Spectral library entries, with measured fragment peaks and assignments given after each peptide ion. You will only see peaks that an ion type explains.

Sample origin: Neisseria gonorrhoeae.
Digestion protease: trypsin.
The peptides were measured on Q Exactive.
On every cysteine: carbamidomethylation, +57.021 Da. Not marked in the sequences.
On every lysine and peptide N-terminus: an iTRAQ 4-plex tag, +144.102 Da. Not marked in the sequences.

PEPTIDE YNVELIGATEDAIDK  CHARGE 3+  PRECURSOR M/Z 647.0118
145.109/111 [cleaved tag];
291.215/550 [y1];
308.173/67 [b1];
346.124/53 [TED internal];
406.242/318 [y2];
422.215/196 [b2];
493.290/115 [a3];
519.327/195 [y3];
521.283/326 [b3];
590.363/203 [y4];
622.332/68 [a4];
650.326/999 [b4];
705.389/223 [y5];
763.410/757 [b5];
834.434/96 [y6];
876.495/75 [b6];
933.518/94 [b7];
935.476/92 [y7];
1045.525/62 [y9-18];
1063.535/96 [y9]
Match confidence: firm, 99%

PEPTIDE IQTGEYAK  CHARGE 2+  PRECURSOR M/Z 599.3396
136.076/61 [immonium Y];
145.109/441 [cleaved tag];
187.071/56 [GE internal];
230.199/147 [a1];
258.194/187 [b1];
288.119/39 [TGE internal];
291.215/527 [y1];
350.134/26 [GEY internal];
362.252/449 [y2];
386.253/134 [b2];
469.289/78 [b3-18];
525.316/415 [y3];
544.322/51 [b4];
636.345/29 [y4-18];
654.358/109 [y4];
673.363/205 [b5];
711.381/348 [y5];
794.412/28 [y6-18];
812.427/517 [y6];
836.427/57 [b6];
922.474/109 [y7-18];
923.461/367 [y7-17];
940.484/281 [y7];
1197.670/999 [precursor]
Match confidence: firm, 99%

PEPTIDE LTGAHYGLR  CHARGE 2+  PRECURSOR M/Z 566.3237
110.072/293 [immonium H];
145.109/329 [cleaved tag];
175.119/207 [y1];
230.199/82 [a1];
258.194/101 [b1];
266.125/67 [GAH internal];
345.226/85 [y3];
367.173/101 [TGAH internal];
388.269/101 [a3];
416.263/137 [b3];
487.301/260 [b4];
508.291/126 [y4];
596.366/83 [a5];
624.359/181 [b5];
645.345/136 [y5];
716.385/93 [y6];
773.403/332 [y7];
844.445/103 [b7];
856.449/76 [y8-18];
874.454/999 [y8];
1131.635/730 [precursor]
Match confidence: firm, 99%

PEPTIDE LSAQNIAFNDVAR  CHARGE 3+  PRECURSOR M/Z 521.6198
120.081/374 [immonium F];
145.109/426 [cleaved tag];
175.119/330 [y1];
345.225/451 [b2];
377.145/142 [FND internal];
416.264/536 [b3];
516.330/168 [a4];
544.322/669 [b4];
574.292/264 [y5];
658.364/999 [b5];
721.363/602 [y6];
792.398/811 [y7]
Match confidence: firm, 99%

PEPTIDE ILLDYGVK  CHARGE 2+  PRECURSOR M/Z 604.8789
136.076/65 [immonium Y];
145.109/459 [cleaved tag];
230.199/183 [a1];
258.194/248 [b1];
291.215/999 [y1];
371.278/170 [b2];
390.284/173 [y2];
447.306/348 [y3];
484.365/74 [b3];
599.390/304 [b4];
610.369/715 [y4];
725.397/322 [y5];
838.479/281 [y6];
951.568/371 [y7];
1208.758/415 [precursor]
Match confidence: firm, 99%

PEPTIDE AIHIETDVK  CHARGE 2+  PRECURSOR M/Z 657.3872
110.072/416 [immonium H];
145.109/572 [cleaved tag];
188.151/210 [a1];
216.147/440 [b1];
223.155/205 [IH-28 internal];
251.150/223 [IH internal];
291.215/999 [y1];
301.237/101 [a2];
329.231/359 [b2];
390.283/983 [y2];
438.294/303 [a3];
466.291/459 [b3];
579.377/94 [b4];
606.361/259 [y4];
735.398/588 [y5];
848.486/491 [y6];
924.484/115 [b7];
985.534/509 [y7]
Match confidence: firm, 99%